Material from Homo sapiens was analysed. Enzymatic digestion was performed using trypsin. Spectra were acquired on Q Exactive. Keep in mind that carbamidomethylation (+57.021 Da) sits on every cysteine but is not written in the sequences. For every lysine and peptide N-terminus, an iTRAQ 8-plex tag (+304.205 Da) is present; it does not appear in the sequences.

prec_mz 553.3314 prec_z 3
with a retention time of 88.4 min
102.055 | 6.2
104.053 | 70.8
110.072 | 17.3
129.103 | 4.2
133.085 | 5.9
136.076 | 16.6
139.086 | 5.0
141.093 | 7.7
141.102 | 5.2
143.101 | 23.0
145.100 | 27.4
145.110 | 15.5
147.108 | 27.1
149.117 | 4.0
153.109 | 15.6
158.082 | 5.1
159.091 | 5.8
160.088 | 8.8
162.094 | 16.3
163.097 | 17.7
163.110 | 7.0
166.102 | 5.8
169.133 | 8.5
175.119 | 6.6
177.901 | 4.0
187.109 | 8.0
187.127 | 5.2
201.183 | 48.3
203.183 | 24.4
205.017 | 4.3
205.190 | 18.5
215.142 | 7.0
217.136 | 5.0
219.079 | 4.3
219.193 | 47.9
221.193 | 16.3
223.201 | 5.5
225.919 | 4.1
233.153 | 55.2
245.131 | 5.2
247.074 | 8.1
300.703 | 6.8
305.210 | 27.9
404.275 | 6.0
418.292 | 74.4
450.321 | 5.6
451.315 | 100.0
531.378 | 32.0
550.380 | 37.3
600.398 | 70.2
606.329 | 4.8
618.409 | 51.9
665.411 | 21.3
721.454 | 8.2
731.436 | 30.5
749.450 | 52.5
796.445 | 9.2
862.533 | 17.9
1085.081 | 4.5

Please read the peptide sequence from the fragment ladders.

Precursor: m/z 553.3314; charge: 3+; neutral mass: 1656.972 Da.

y series from the C-terminal end, starting value H2O + H+ (19.018):
y1 451.315: +432.297 = K(+304.21)
y2 550.380: +99.065 = V
y3 665.411: +115.031 = D
y4 796.445: +131.034 = M
Delta (MH+ - last y): 861.53 = an unassigned stretch

Take a proton (1.007) as the start and read the b series from the N-terminus:
b1 418.292: +417.285 = L/I with the terminal +304.21
b2 531.378: +113.086 = L/I
b3 618.409: +87.031 = S
b4 749.450: +131.041 = M
b5 862.533: +113.083 = L/I

LLSMLMDVK matches; calculated mass 1656.977 Da. The masses do not tell L from I, so that choice is not read from the ladders.

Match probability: 0.99
Fragment matches:
- imm. M, 104.053
- internal ML-28, 217.136
- internal SM, 219.079
- internal ML, 245.131
- internal MD, 247.074
- intact tag, 305.210
- b1, 418.292
- y1, 451.315
- b2, 531.378
- y2, 550.380
- b3-18, 600.398
- b3, 618.409
- y3, 665.411
- a4, 721.454
- b4-18, 731.436
- b4, 749.450
- y4, 796.445
- b5, 862.533